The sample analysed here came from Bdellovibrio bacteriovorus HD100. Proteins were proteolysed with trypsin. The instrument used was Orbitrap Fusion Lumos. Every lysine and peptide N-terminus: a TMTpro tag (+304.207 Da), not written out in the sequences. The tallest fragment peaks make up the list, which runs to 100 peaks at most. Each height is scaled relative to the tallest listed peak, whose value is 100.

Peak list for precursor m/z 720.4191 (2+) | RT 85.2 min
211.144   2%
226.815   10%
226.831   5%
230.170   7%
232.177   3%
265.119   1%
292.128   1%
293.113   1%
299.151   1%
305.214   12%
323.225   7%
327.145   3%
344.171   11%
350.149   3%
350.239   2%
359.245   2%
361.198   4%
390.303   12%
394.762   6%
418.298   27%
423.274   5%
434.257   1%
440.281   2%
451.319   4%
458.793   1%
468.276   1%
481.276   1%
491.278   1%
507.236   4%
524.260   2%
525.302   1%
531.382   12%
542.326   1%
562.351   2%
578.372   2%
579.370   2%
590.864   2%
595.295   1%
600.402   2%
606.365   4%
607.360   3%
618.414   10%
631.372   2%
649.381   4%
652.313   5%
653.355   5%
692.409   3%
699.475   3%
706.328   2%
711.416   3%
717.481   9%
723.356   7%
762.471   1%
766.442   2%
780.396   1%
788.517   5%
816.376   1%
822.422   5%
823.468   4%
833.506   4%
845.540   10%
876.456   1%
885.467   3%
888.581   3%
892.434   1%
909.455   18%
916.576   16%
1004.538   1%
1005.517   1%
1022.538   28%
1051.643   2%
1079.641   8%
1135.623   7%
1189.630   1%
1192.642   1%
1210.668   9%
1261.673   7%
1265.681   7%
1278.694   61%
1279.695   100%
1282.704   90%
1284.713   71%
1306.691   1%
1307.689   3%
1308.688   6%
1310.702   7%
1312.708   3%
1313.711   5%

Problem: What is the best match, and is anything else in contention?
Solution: LLSVAGAYWR 0.99

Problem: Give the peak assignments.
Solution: y2 361.20, y3 524.26, y4 595.30, y5 652.31, y6 723.36, y7 822.42, y8 909.46, y9 1022.54, b1 418.30, b2 531.38, b3 618.41, b4 717.48, b5 788.52, b6 845.54, b7 916.58, b8 1079.64, y2-NH3 344.17, y3-NH3 507.24, y6-NH3 706.33, y8-NH3 892.43, y9-H2O 1004.54, y9-NH3 1005.52, b3-H2O 600.40, b4-H2O 699.48, a1 390.30, a7 888.58, a8 1051.64, precursor-H2O++ 711.42, GAY internal 292.13, intact tag 305.21

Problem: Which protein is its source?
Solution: Threonine--tRNA ligase (thrS, Q6MML0), residues 206 to 215.

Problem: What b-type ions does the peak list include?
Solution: b1, b2, b3, b4, b5, b6, b7 and b8.

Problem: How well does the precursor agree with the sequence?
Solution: Error in ppm: -1.4 (calculated m/z 720.4201).

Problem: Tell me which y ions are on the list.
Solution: y2, y3, y4, y5, y6, y7, y8 and y9.